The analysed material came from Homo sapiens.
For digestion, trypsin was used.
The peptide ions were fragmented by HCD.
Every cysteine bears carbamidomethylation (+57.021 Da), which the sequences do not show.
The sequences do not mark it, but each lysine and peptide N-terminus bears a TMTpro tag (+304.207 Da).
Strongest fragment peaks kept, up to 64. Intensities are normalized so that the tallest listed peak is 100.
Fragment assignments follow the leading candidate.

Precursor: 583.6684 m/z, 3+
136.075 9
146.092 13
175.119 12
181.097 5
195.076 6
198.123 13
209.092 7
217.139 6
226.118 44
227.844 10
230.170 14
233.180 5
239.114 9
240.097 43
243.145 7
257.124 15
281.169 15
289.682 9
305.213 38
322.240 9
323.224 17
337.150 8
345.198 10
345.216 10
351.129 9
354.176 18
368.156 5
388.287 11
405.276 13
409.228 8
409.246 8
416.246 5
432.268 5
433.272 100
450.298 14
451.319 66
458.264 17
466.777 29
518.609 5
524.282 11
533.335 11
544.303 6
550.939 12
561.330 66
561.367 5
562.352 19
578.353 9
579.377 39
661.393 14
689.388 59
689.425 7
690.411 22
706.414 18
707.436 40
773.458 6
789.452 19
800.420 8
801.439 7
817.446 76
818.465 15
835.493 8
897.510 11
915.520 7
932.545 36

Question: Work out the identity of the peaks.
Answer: {"int QP-CO": 198.123, "int QP": 226.118, "int QQ": 257.124, "whole tag": 305.213, "int QQP": 354.176, "a1": 405.276, "b1": 433.272, "y1": 451.319, "y5-NH3 2+": 458.264, "y5 2+": 466.777, "a2": 533.335, "b2-NH3": 544.303, "b2": 561.330, "y2-H2O": 561.367, "y2-NH3": 562.352, "y2": 579.377, "a3": 661.393, "b3": 689.388, "y3-H2O": 689.425, "y3-NH3": 690.411, "y3": 707.436, "a4": 789.452, "b4-NH3": 800.420, "b4": 817.446, "y4-NH3": 818.465, "y4": 835.493, "y5-NH3": 915.520, "y5": 932.545}

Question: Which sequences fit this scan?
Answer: QQQQPQQQK
How sure: firm

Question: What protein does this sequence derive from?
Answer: cGMP-specific 3',5'-cyclic phosphodiesterase (PDE5A, O76074), residues 13 to 21.

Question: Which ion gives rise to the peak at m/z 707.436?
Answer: m/z: 707.436 | Ion: y3 | Description: the last 3 residues (QQK), charge 1+